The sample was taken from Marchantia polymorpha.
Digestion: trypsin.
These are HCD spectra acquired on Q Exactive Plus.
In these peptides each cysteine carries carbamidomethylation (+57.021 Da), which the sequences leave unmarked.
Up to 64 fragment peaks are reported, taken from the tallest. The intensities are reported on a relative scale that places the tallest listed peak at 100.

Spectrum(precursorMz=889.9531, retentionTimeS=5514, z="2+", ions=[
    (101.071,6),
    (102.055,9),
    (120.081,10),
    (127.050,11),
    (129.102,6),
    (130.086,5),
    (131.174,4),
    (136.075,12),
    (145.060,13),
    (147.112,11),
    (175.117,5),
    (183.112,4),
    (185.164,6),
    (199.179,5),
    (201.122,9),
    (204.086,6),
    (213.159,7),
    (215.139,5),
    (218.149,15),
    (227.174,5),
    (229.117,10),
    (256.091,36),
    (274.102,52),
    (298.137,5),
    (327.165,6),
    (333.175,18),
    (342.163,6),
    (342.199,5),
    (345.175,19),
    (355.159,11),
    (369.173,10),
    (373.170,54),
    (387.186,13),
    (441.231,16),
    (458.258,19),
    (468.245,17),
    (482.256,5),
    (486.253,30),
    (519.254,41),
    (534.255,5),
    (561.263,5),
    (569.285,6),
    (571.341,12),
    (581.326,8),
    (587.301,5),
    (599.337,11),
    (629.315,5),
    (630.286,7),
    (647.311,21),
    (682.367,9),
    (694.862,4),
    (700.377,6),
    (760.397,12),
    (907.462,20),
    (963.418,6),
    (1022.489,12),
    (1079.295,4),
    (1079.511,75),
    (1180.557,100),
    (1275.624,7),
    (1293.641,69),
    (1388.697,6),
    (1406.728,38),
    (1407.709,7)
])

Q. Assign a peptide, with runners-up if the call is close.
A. GSEVLLTGDFLQWDAK (near certain)

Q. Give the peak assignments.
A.
147.112 y1 +K
218.149 y2 +A
333.175 y3 +D
519.254 y4 +W
647.311 y5 +Q
760.397 y6 +L
907.462 y7 +F
1022.489 y8 +D
1079.511 y9 +G
1180.557 y10 +T
1293.641 y11 +L
1406.728 y12 +L
145.060 b2 +GS
274.102 b3 +E
373.170 b4 +V
486.253 b5 +L
599.337 b6 +L
129.102 y1-H2O
130.086 y1-NH3
201.122 y2-NH3
630.286 y5-NH3
1275.624 y11-H2O
694.862 y12-H2O(2+)
127.050 b2-H2O
256.091 b3-H2O
355.159 b4-H2O
468.245 b5-H2O
581.326 b6-H2O
682.367 b7-H2O
345.175 a4
458.258 a5
571.341 a6
185.164 VL-CO internal
199.179 LL-CO internal
213.159 VL internal
215.139 LT internal
227.174 LL internal
229.117 EV internal
342.199 EVL internal
387.186 LTGD internal
101.071 immonium Q
102.055 immonium E
120.081 immonium F